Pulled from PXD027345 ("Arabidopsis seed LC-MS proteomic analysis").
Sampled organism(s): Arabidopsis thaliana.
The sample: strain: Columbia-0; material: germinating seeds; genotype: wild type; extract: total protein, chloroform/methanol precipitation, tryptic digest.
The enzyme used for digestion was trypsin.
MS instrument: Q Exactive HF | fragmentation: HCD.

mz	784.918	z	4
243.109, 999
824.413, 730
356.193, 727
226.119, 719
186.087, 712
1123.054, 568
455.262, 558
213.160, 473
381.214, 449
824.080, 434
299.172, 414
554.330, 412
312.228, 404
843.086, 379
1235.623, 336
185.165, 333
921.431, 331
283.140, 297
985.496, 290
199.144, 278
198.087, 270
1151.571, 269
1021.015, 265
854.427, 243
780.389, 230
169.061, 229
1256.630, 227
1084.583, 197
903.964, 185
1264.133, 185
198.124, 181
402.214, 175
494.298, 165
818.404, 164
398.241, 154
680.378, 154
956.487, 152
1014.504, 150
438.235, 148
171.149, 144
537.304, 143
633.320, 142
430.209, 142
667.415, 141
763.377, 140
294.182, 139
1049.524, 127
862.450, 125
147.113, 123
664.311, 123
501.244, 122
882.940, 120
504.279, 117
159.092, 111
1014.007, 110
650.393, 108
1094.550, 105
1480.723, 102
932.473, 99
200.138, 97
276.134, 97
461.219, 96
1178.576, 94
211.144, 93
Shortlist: {"GQLVVIPQGFAYVVQSHGNK[Carboxymethyl]FEWISFK": 0.55}
Precursor neutral mass: 3135.643 Da
Peak assignments:
243.109, 999 ?
824.413, 730 ?
356.193, 727 ?
226.119, 719 ?
186.087, 712 b_2+
1123.054, 568 y_18++
455.262, 558 ?
213.160, 473 ?
381.214, 449 y_3+
824.080, 434 ?
299.172, 414 b_3+
554.330, 412 ?
312.228, 404 int(LVV)
843.086, 379 y_21+++
1235.623, 336 ?
185.165, 333 ?
921.431, 331 ?
283.140, 297 int(PQG)
985.496, 290 ?
199.144, 278 ?
198.087, 270 ?
1151.571, 269 y_19++
1021.015, 265 ?
854.427, 243 ?
780.389, 230 ?
169.061, 229 b_2-NH3+
1256.630, 227 y_9+
1084.583, 197 ?
903.964, 185 ?
1264.133, 185 y_21++
198.124, 181 ?
402.214, 175 ?
494.298, 165 y_4+
818.404, 164 ?
398.241, 154 b_4+
680.378, 154 y_5+
956.487, 152 y_7+
1014.504, 150 y_16++ iso1
438.235, 148 ?
171.149, 144 ?
537.304, 143 ?
633.320, 142 ?
430.209, 142 int(PQGF)
667.415, 141 ?
763.377, 140 ?
294.182, 139 y_2+
1049.524, 127 y_17++
862.450, 125 ?
147.113, 123 y_1+
664.311, 123 int(PQGFAY)
501.244, 122 int(PQGFA)
882.940, 120 y_14++
504.279, 117 ?
159.092, 111 Imm-W
1014.007, 110 y_16++
650.393, 108 ?
1094.550, 105 ?
1480.723, 102 ?
932.473, 99 y_15++
200.138, 97 ?
276.134, 97 int(GFA)
461.219, 96 ?
1178.576, 94 ?
211.144, 93 ?